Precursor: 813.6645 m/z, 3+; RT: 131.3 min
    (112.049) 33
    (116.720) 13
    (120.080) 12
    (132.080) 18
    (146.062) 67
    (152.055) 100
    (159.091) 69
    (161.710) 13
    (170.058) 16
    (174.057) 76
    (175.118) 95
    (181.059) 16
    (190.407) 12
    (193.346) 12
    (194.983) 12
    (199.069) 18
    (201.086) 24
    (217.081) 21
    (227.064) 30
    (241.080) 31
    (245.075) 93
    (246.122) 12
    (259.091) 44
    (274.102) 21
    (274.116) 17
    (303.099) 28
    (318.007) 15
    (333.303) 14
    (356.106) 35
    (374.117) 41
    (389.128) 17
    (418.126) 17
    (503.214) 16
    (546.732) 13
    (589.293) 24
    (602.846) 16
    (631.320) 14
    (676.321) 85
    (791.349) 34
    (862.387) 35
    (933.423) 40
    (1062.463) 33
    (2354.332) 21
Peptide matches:
1. (+42.01)-MEDEEVAESWEEAADSGEIDR (prob. 99%)
Elemental formula: C99H147N25O45S; Calculated mass: 2437.9704 Da; Mass error: +0.5 ppm; Matched intensity: 73%; Backbone bonds with an ion: 10 of 20; Protein's organism: Homo sapiens; Neutral mass: 2437.972 Da; Order not fixed by the main ion series: E4-E11, G17-D20
Fragment assignments: 146.062 [a1] | 159.091 [immonium W] | 174.057 [b1] | 175.118 [y1] | 199.069 [int ES-H2O] | 201.086 [int AE] | 217.081 [int ES] | 227.064 [int ED-H2O] | 241.080 [int EE-H2O] | 245.075 [int ED] | 246.122 [int SW-CO] | 259.091 [int EE] | 274.102 [int ADS] | 274.116 [int SW] | 303.099 [b2] | 356.106 [int EDE-H2O] | 374.117 [int EDE] | 389.128 [int DSGE] | 418.126 [b3] | 589.293 [y5] | 676.321 [y6] | 791.349 [y7] | 862.387 [y8] | 933.423 [y9] | 1062.463 [y10]

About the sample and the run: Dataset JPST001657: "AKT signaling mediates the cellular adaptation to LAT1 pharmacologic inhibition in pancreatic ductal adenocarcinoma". Organism of origin: Homo sapiens. For digestion, trypsin was used. The mass spectrometer used for acquisition was Q Exactive.